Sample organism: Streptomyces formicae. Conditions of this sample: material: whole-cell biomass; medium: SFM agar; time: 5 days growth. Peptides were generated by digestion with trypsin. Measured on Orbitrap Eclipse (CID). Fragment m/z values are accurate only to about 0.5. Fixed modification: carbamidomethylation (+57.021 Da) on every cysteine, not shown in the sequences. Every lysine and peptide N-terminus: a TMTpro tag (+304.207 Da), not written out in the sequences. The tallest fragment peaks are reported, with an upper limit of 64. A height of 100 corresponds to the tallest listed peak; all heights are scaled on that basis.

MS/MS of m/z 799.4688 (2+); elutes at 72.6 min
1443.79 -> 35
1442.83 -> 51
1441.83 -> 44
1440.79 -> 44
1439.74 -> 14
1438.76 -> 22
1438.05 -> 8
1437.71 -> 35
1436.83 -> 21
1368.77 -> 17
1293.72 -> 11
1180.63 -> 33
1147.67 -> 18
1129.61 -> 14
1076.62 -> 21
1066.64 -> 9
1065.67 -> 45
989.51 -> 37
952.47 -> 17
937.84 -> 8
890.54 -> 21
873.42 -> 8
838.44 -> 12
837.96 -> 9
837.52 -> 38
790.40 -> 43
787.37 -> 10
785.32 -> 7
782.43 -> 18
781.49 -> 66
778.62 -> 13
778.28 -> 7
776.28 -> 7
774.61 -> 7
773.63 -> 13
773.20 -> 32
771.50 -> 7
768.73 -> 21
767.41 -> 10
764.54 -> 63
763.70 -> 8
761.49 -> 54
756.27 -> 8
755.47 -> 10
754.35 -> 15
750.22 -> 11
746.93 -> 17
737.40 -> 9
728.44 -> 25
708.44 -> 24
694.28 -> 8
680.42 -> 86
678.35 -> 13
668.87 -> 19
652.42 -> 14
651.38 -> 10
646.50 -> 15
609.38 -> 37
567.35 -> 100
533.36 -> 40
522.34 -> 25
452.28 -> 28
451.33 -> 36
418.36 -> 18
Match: LDLDEVSAK
Posterior probability: 99%
PTMs: only the fixed ones | Chemical formula: C58[13C]14H122N12[15N]4O23 | Monoisotopic mass: 1596.9220 Da | Error: +0.7 ppm | Matched intensity: 35% | Cleavages seen: 8 of 8 | Observed mass: 1596.923 Da | Residues the ladder does not order: none
Annotation: 761.49 (b4), 1065.67 (y7), 790.40 (p-H2O²⁺), 533.36 (b2), 837.52 (y5), 989.51 (b6), 609.38 (y3), 451.33 (y1), 1180.63 (y8), 522.34 (y2), 708.44 (y4), 1076.62 (b7), 890.54 (b5), 418.36 (b1), 1147.67 (b8), 952.47 (y6), 646.50 (b3), 1129.61 (b8-H2O), 1066.64 (y7 13C)